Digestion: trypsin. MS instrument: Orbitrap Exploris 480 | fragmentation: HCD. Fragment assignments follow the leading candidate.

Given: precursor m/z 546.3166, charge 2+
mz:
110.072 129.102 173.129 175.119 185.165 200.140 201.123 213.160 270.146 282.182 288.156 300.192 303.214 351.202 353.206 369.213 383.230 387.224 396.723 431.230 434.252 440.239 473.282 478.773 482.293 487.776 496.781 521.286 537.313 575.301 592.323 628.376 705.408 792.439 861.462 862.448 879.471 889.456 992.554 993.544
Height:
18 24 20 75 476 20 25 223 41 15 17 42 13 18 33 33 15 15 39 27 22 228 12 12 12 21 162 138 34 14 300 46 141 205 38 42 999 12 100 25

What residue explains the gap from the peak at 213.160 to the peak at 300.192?
Observed difference: 87.032. Matching residue: serine (S). Residue mass: 87.032.

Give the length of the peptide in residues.
It has 10 residues.

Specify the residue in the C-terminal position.
R, arginine.

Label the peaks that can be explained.
175.119 y(1)+ | 303.214 y(2)+ | 434.252 y(3)+ | 521.286 y(4)+ | 592.323 y(5)+ | 705.408 y(6)+ | 353.206 y(6)++ | 792.439 y(7)+ | 396.723 y(7)++ | 879.471 y(8)+ | 440.239 y(8)++ | 992.554 y(9)+ | 496.781 y(9)++ | 213.160 b(2)+ | 300.192 b(3)+ | 387.224 b(4)+ | 575.301 y(5)-NH3+ | 861.462 y(8)-H2O+ | 862.448 y(8)-NH3+ | 431.230 y(8)-H2O++ | 487.776 y(9)-H2O++ | 282.182 b(3)-H2O+ | 369.213 b(4)-H2O+ | 482.293 b(5)-H2O+ | 185.165 a(2)+ | 537.313 precursor-H2O++ | 173.129 int LS-CO | 201.123 int LS | 270.146 int LSS-H2O | 288.156 int LSS

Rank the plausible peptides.
1. VLSSLASMKR	firm